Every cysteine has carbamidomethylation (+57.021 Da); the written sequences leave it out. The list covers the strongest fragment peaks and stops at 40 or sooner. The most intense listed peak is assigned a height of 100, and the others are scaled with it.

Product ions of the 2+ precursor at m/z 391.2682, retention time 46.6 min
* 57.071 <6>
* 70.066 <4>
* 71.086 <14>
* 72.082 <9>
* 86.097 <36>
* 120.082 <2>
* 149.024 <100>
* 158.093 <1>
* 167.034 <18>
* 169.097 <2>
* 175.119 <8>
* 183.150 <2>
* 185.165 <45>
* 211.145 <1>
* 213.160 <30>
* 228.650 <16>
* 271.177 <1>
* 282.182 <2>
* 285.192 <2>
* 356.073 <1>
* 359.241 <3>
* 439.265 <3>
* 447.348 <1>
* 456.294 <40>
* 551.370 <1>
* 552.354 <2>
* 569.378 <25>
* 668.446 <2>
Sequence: LVLPALR - 0.99
PTMs: none | Matched intensity: 62% | Bond coverage: 5 of 6 | Order not shown by the fragments: A5-L6
Annotation: 70.066: Imm-P, 72.082: Imm-V, 86.097: Imm-L/I, 158.093: y1-NH3, 169.097: internal PA, 175.119: y1, 183.150: internal LP-CO, 185.165: a2, 211.145: internal LP, 213.160: b2, 228.650: y4^2+, 271.177: y2-NH3, 282.182: internal LPA, 285.192: y5^2+, 359.241: y3, 439.265: y4-NH3, 456.294: y4, 552.354: y5-NH3, 569.378: y5, 668.446: y6

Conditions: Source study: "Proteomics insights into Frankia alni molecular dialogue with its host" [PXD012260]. Origin (species): Frankia alni ACN14a. Experimental condition: strain: ACN14a. Proteins were subjected to digestion with trypsin. Instrument used: Q Exactive.